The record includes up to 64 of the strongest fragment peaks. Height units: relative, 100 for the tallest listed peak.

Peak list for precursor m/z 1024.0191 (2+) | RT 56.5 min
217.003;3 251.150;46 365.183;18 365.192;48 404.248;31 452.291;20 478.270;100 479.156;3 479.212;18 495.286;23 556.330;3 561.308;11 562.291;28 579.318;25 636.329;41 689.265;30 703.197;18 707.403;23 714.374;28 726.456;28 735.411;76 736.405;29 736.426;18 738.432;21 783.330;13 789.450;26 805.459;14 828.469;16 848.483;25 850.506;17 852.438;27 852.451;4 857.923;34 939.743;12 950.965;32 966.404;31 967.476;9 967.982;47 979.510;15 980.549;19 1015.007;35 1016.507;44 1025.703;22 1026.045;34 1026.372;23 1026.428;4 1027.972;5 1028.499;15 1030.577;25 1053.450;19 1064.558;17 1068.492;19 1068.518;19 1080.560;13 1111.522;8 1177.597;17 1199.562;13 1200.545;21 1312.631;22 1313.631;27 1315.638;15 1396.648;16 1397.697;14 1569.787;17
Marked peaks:
m/z 404.248: y4
m/z 852.451: y8
m/z 967.476: y9
m/z 1068.518: y10
m/z 1199.562: y11
m/z 1312.631: y12
m/z 1569.787: y15
m/z 251.150: b2
m/z 365.192: b3
m/z 478.270: b4
m/z 579.318: b5
m/z 735.411: b7
m/z 848.483: b8
m/z 1397.697: b13
m/z 950.965: b18++
m/z 561.308: b5-H2O
m/z 562.291: b5-NH3
m/z 1177.597: b11-H2O
m/z 1015.007: prec-H2O++
m/z 1313.631: y12 iso1
Assignment: LHNITGVLMTDSDFVSAVK 99%
Mods: none
Formula: C90H147N23O29S
Precursor mass error: -10.7 ppm
Explained intensity: 40%
Bonds covered: 12 of 18
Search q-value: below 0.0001

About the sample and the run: Sample details: organism: Macaca fascicularis; material: sperm. Protease used: trypsin. The instrument was timsTOF Pro.